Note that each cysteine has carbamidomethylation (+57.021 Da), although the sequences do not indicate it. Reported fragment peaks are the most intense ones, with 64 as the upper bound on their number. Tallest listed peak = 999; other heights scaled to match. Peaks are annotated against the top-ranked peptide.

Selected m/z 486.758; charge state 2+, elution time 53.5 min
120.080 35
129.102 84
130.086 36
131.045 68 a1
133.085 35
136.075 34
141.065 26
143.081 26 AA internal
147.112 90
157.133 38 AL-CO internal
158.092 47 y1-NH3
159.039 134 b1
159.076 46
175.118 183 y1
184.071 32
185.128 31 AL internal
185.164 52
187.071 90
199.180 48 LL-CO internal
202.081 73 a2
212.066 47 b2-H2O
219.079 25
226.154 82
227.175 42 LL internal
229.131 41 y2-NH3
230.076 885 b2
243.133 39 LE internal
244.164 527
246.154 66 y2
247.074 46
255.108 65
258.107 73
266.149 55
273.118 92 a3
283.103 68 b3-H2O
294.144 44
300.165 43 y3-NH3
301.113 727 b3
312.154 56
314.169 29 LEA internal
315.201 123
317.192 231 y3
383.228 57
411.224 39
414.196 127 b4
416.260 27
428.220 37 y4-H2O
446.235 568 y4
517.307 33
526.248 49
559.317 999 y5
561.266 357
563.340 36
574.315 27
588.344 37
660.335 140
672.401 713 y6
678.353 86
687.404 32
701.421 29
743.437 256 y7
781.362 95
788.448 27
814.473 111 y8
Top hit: [Carbamyl]-DAALLEAAR (99%)
Chemical formula: C40H69N13O15; Calculated monoisotopic mass: 971.5036 Da; Explained intensity: 68%; Protein: Mitochondrial disaggregase (CLPB, Q9H078)

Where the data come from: The biological material was derived from Homo sapiens. Recorded for this sample: run type: fraction series; strain: HEK293; material: cells; dose: 1 mg peptide; fraction: 01. The enzyme used for digestion was trypsin. Precursor fragmentation: HCD.